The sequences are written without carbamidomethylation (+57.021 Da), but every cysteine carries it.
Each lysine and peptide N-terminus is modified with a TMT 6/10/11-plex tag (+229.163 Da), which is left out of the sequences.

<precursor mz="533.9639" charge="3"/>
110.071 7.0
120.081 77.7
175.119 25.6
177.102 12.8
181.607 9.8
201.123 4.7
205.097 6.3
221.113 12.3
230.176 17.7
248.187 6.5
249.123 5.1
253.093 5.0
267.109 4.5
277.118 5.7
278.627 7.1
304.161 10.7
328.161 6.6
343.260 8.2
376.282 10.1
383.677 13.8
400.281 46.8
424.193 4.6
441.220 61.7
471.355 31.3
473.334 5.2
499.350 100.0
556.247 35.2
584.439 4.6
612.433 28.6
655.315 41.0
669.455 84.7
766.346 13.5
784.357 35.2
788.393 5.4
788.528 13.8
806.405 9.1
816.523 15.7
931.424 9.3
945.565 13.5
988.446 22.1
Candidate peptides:
1) LGVLGFEVDHER (very strong)
PTMs: only the fixed ones; Calculated mass: 1598.8619 Da; Precursor error: +4.9 ppm; Cleavages seen: 8 of 11; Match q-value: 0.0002; Protein: Acetate kinase (ackA, P0A6A5); Location: 349-360; Species: Escherichia coli; Precursor neutral mass: 1598.870 Da
Fragment annotation: b5 669.455; imm. F 120.081; y3 441.220; y5 655.315; y4 556.247; y6 784.357; b4 612.433; y1 175.119; y8 988.446; b6 816.523; y6-H2O++ 383.677; a6 788.528; y6-H2O 766.346; b7 945.565; int GF-CO 177.102; y3++ 221.113; y2 304.161; y7 931.424; y4++ 278.627; imm. H 110.071; y5++ 328.161; int GF 205.097; int FE 277.118; int FE-CO 249.123; int DH 253.093; y3-NH3 424.193; int HE 267.109

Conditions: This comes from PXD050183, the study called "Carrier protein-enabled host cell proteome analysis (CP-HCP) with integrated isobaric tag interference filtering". Origin (species): Escherichia coli. Experimental condition: strain: DH5-alpha; material: cell lysate digest; medium: LB broth. For digestion, trypsin was used. Fragmentation: HCD; instrument: Orbitrap Fusion.